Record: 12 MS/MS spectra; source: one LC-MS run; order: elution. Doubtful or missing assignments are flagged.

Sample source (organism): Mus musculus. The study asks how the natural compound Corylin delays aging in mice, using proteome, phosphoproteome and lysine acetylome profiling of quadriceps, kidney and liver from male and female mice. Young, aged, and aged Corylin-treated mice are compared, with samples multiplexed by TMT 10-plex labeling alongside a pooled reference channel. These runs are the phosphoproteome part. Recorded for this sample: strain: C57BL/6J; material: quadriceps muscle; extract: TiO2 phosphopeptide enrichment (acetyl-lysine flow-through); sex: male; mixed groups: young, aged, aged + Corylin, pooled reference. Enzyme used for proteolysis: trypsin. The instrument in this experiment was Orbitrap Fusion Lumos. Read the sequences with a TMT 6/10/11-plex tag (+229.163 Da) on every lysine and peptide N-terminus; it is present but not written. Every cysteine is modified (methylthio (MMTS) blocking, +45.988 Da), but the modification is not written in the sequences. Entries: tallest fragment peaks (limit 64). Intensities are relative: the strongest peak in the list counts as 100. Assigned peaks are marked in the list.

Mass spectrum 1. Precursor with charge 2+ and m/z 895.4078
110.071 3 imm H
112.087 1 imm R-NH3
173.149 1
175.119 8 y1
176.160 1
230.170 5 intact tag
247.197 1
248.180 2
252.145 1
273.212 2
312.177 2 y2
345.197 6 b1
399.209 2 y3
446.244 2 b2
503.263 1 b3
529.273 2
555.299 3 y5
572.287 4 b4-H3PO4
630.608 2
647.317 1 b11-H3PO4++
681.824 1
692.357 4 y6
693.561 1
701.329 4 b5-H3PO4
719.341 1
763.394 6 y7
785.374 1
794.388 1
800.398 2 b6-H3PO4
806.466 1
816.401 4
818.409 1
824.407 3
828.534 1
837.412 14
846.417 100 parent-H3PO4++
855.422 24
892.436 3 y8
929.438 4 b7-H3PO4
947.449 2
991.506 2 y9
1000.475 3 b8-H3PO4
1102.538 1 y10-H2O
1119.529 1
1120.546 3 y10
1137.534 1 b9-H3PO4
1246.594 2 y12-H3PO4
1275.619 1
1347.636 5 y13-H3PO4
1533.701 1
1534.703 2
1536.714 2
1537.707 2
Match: DTGS(+79.97)EVEAHGVSHR 0.99
Share of listed intensity explained: 69%; Protein: Synemin (Synm, Q70IV5); Protein's organism: Mus musculus

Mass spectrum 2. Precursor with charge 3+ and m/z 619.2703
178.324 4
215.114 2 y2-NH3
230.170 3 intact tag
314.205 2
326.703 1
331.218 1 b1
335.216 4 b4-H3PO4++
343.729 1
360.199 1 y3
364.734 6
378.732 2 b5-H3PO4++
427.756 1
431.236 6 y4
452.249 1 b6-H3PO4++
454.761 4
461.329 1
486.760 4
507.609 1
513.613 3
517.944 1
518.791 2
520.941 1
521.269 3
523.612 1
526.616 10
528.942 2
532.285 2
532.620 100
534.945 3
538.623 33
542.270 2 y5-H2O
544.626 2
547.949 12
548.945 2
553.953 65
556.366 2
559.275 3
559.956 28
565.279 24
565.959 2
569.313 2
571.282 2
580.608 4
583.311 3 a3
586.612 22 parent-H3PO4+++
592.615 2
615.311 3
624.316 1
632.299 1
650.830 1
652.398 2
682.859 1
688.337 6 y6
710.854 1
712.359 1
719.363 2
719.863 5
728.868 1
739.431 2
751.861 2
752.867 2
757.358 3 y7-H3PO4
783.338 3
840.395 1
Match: TLS(+79.97)RSM(+15.99)S(+79.97)QEAQRG 0.65 / TLSRS(+79.97)M(+15.99)S(+79.97)QEAQRG 0.15 / T(+79.97)LSRSM(+15.99)S(+79.97)QEAQRG 0.10

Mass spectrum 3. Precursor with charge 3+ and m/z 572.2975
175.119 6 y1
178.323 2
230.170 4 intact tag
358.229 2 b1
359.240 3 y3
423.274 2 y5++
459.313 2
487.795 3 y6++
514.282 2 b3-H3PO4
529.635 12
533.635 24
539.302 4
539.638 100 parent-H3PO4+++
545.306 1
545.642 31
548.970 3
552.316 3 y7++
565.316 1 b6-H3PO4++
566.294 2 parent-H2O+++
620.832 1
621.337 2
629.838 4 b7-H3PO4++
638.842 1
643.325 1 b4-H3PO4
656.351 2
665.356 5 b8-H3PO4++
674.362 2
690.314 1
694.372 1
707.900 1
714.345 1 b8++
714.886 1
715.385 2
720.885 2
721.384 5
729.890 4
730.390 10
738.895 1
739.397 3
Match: QS(+79.97)SEEKEAIR 0.60 / QSS(+79.97)EEKEAIR 0.40
Protein: LIM and calponin homology domains 1 (Limch1, A0A571BG24); Protein's organism: Mus musculus

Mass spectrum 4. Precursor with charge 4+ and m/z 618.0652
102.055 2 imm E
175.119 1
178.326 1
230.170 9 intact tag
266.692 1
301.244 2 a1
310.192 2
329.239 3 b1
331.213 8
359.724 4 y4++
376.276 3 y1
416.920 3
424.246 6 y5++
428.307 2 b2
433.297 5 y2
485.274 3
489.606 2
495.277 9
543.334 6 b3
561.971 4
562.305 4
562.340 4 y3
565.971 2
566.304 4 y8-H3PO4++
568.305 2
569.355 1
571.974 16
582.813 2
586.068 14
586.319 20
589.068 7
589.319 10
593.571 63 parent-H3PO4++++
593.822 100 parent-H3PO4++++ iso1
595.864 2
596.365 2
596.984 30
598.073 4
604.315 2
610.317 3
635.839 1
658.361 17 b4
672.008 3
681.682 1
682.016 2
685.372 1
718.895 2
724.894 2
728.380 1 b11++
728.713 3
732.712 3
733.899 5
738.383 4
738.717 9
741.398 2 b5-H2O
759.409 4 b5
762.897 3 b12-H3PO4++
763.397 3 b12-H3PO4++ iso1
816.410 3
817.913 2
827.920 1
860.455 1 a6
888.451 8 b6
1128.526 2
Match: VVDDTEPVRQSS(+79.97)EREGK 0.75 / VVDDTEPVRQS(+79.97)SEREGK 0.20

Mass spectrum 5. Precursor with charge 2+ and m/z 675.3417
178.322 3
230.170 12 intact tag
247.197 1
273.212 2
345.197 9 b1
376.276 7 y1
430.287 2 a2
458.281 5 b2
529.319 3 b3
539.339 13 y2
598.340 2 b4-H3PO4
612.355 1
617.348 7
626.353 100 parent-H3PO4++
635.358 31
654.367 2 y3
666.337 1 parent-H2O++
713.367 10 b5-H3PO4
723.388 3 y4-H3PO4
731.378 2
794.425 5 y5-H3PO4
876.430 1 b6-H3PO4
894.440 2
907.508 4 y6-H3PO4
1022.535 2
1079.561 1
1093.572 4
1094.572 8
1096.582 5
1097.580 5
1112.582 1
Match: DIAS(+79.97)DYK 0.99
Share of listed intensity explained: 70%; Protein: Nebulin (Neb, A0A571BF58); Protein's organism: Mus musculus

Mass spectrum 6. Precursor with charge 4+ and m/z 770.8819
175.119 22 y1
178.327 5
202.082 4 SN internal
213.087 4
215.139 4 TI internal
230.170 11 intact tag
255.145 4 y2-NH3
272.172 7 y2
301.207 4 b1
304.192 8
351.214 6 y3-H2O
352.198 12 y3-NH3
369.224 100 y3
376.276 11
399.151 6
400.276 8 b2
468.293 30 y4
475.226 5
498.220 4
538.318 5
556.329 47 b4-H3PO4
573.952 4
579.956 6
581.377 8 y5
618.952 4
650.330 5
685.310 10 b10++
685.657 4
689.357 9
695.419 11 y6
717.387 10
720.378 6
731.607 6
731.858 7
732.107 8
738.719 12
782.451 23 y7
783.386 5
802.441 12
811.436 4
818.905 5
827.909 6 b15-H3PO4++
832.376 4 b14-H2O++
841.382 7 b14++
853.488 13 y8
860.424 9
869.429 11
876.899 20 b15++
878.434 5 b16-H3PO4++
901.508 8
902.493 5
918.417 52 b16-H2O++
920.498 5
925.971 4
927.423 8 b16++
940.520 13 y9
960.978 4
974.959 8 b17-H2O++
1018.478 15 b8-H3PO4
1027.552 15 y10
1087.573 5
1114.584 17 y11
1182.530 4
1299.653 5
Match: AVSS(+79.97)PPTS(+79.97)PRPGSAATISSSASNIVPPR 0.75 / AVS(+79.97)SPPTS(+79.97)PRPGSAATISSSASNIVPPR 0.15 / AVSS(+79.97)PPT(+79.97)SPRPGSAATISSSASNIVPPR 0.05
Protein: Signal recognition particle subunit SRP72 (Srp72, F8VQC1); Protein's organism: Mus musculus

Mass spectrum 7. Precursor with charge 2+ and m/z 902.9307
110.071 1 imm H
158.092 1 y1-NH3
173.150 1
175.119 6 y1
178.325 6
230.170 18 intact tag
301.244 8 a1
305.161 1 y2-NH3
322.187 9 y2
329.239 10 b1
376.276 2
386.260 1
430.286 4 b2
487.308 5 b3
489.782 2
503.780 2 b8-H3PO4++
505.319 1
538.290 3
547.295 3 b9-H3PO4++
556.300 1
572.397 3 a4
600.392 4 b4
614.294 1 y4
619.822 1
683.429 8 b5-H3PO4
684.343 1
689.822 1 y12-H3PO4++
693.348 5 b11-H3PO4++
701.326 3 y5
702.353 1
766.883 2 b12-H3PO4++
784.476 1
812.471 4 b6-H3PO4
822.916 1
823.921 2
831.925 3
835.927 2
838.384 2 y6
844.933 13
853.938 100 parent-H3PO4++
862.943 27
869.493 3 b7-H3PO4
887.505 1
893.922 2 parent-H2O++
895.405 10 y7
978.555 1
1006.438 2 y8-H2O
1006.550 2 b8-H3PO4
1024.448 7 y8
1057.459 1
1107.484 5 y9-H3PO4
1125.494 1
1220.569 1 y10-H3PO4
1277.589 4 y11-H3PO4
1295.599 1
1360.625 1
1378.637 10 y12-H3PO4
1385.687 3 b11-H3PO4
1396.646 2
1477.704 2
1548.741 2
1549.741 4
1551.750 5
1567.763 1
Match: VTGLT(+79.97)EGHSYEFR 0.99
Share of listed intensity explained: 73%; Protein: Titin (Ttn, A2ASS6); Protein's organism: Mus musculus

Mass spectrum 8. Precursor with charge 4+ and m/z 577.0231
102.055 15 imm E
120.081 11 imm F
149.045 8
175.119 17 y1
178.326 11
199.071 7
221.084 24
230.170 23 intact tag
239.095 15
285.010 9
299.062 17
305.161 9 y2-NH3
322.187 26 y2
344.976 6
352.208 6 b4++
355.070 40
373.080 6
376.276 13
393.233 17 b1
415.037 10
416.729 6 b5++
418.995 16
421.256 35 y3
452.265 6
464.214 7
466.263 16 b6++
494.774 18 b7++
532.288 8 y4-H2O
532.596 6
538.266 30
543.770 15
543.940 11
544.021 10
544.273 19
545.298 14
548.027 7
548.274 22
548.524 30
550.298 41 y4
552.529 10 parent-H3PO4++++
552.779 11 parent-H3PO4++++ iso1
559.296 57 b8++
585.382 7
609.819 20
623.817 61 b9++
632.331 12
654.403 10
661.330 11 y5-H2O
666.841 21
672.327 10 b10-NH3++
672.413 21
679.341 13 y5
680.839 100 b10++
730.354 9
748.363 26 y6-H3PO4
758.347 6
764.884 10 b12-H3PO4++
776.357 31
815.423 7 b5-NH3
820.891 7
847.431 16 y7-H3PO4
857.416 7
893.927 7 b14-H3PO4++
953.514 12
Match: YPGREVGEENVS(+79.97)EEVFR 0.99
Share of listed intensity explained: 53%; Protein: Histidine-rich calcium-binding protein (Hrc, Q9WVE4); Protein's organism: Mus musculus

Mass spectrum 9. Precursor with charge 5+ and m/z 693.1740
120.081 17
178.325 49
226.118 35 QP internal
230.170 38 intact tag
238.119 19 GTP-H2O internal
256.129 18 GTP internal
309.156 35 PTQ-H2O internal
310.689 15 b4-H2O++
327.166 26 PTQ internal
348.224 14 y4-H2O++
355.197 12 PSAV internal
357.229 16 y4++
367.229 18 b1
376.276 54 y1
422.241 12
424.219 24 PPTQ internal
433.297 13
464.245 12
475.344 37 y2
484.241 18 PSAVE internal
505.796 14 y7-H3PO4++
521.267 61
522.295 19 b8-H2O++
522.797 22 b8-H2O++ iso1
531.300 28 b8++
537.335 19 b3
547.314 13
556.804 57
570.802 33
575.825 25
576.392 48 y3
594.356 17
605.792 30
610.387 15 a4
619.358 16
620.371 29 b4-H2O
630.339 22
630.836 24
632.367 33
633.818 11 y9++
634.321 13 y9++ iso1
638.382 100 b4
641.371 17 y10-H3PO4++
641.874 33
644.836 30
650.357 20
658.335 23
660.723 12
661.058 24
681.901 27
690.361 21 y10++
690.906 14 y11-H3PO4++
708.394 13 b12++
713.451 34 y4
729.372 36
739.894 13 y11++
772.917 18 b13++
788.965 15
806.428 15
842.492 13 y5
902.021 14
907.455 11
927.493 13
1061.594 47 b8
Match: HLGTPPTQPSAVEPQTLVLGTS(+79.97)VEHTVK 0.85 / HLGTPPTQPSAVEPQTLVLGT(+79.97)SVEHTVK 0.15
Share of listed intensity explained: 56%; Protein: Cardiomyopathy-associated protein 5 (Cmya5, E9QLJ0); Protein's organism: Mus musculus

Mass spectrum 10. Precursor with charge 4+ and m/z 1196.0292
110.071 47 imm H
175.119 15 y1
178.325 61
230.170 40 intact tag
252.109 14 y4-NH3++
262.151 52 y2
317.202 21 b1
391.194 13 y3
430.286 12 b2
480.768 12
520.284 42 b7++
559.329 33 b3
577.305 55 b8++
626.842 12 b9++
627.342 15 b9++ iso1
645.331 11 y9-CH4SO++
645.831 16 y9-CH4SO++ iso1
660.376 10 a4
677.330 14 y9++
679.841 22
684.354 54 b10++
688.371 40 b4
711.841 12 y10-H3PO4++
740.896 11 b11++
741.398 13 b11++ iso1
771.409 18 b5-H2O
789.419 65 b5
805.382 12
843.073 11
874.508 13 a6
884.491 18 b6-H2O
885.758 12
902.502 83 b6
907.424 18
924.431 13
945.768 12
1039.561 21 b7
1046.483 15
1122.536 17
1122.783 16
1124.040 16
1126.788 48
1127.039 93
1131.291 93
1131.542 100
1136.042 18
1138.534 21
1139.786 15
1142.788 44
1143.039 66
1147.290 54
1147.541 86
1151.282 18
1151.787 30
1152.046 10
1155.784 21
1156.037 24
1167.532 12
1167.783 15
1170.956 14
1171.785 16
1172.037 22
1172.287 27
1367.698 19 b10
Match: SLEETLHNVDLSS(+79.97)DDELPRDEEALEDS(+79.97)AEEKM(+15.99)EESR 0.55 / SLEETLHNVDLS(+79.97)SDDELPRDEEALEDS(+79.97)AEEKM(+15.99)EESR 0.35
Protein: Caveolae-associated protein 2 (Cavin2, Q63918); Protein's organism: Mus musculus

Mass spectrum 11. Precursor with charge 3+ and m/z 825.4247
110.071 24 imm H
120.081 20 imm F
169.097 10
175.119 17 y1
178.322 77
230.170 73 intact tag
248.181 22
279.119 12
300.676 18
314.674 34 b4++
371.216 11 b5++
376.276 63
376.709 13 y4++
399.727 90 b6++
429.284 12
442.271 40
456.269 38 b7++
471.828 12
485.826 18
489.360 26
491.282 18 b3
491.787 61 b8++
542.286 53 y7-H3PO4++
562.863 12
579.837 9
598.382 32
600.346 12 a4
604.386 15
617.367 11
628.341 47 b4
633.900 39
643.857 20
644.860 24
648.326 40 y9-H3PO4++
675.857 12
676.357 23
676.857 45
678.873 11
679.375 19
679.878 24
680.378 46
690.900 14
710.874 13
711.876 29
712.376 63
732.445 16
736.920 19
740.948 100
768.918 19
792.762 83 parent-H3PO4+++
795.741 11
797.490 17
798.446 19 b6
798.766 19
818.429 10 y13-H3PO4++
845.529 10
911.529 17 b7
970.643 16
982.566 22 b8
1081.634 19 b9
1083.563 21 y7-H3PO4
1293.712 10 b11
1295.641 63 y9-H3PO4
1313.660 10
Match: GFGHIGIAVPDVYS(+79.97)ACKR 0.99
Share of listed intensity explained: 45%; Protein: Lactoylglutathione lyase (Glo1, Q9CPU0); Protein's organism: Mus musculus

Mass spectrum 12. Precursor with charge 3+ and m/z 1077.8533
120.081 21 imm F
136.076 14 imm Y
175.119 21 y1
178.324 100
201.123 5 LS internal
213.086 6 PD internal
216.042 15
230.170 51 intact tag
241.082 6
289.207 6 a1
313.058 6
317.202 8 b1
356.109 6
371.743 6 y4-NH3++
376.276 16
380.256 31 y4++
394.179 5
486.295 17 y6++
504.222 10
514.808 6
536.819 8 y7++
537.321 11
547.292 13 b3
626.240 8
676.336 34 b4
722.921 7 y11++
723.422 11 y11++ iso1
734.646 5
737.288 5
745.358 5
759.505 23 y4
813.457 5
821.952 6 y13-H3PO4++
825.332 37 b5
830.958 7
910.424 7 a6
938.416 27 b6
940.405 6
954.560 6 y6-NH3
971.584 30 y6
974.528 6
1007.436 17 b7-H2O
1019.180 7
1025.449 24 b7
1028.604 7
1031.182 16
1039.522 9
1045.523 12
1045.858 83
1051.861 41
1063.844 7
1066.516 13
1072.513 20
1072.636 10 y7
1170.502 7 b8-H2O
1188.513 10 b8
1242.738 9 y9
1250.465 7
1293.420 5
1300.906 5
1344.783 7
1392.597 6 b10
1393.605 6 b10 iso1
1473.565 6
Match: STEECLSYFGVS(+79.97)ETTGLTPDQVKR 0.75 / STEECLSYFGVSETT(+79.97)GLTPDQVKR 0.10 / STEECLSYFGVSET(+79.97)TGLTPDQVKR 0.10
Protein: Sarcoplasmic/endoplasmic reticulum calcium ATPase 1 (Atp2a1, Q8R429); Protein's organism: Mus musculus